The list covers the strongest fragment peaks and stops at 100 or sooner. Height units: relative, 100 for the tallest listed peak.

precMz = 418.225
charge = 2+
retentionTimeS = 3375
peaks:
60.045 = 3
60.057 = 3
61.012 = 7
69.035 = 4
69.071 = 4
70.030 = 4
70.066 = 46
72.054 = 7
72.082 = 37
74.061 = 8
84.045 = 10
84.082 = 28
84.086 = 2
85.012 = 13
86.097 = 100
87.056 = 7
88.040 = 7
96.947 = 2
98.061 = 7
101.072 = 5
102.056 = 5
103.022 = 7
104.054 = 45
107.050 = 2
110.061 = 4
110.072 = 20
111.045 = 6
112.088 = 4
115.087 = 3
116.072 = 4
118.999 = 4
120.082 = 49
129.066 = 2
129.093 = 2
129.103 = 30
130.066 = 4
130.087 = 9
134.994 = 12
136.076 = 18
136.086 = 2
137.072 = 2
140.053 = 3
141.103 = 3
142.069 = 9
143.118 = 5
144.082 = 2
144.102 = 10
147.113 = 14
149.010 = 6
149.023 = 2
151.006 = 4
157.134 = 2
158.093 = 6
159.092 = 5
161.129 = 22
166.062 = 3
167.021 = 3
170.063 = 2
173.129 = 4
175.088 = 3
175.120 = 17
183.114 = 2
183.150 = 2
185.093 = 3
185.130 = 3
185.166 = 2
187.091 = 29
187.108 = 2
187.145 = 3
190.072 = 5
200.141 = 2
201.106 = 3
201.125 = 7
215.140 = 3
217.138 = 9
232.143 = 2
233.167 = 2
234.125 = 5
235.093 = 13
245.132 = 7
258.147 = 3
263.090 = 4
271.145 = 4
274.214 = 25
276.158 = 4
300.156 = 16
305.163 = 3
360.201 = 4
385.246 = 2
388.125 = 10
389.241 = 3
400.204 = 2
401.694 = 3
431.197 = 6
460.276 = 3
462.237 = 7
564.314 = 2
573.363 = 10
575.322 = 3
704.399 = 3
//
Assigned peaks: nothing assigned
Peptide call: unknown

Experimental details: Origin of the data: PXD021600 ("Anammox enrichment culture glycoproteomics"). The study's record names Candidatus Kuenenia stuttgartensis and Candidatus Brocadia sapporoensis. The sample: material: enrichment culture biomass. Enzyme: trypsin. Measured on Q Exactive (HCD).